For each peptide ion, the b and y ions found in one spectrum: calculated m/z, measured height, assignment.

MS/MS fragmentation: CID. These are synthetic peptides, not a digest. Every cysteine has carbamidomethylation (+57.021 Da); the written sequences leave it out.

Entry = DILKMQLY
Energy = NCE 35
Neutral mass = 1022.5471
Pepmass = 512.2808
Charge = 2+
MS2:
182.081 360 <y1> | 229.118 350 <b2> | 295.165 140 <y2> | 342.202 160 <b3> | 365.202 20 <b6^2> | 398.225 20 <y6^2> | 421.744 160 <b7^2> | 423.224 30 <y3> | 454.767 10 <y7^2> | 470.297 60 <b4> |
554.264 100 <y4> | 601.338 30 <b5> | 682.359 280 <y5> | 729.396 220 <b6> | 795.443 999 <y6> | 842.480 919 <b7>
END

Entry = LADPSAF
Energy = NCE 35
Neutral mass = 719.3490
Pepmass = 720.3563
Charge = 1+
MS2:
300.155 20 <b3> | 421.208 579 <y4> | 484.240 60 <b5> | 536.235 210 <y5> | 555.277 999 <b6>
END

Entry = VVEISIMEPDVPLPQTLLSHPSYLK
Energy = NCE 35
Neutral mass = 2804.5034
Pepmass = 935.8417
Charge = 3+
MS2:
328.187 20 <b3> | 441.271 20 <b4> | 510.292 90 <y4> | 528.303 20 <b5> | 607.345 30 <y5> | 641.387 90 <b6> | 692.385 40 <y12^2> | 744.404 20 <y6> | 772.427 60 <b7> | 797.454 160 <y14^2> |
831.436 20 <y7> | 846.988 150 <y15^2> | 901.470 140 <b8> | 904.501 20 <y16^2> | 944.520 30 <y8> | 953.028 999 <y17^2> | 1017.549 390 <y18^2> | 1083.069 969 <y19^2> | 1139.611 180 <y20^2> | 1183.127 270 <y21^2> |
1239.669 50 <y22^2> | 1304.191 30 <y23^2> | 1383.763 50 <y12> | 1593.900 30 <y14>
END

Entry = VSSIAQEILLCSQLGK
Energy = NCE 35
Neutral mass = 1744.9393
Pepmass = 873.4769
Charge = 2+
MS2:
274.140 11 <b3> | 317.218 75 <y3> | 387.224 32 <b4> | 445.277 86 <y4> | 458.261 32 <b5> | 516.299 32 <y9^2> | 532.309 387 <y5> | 580.821 43 <y10^2> | 586.320 75 <b6> | 644.850 43 <y11^2> |
680.369 118 <y12^2> | 692.340 999 <y6> | 715.362 150 <b7> | 736.911 54 <y13^2> | 780.427 129 <y14^2> | 805.424 827 <y7> | 823.943 75 <y15^2> | 828.446 333 <b8> | 918.508 687 <y8> | 941.530 301 <b9> |
1031.592 398 <y9> | 1054.614 333 <b10> | 1160.634 398 <y10> | 1214.645 193 <b11> | 1288.693 236 <y11> | 1301.677 86 <b12> | 1359.730 279 <y12> | 1429.736 97 <b13> | 1472.814 21 <y13> | 1542.820 311 <b14> |
1599.841 64 <b15>
END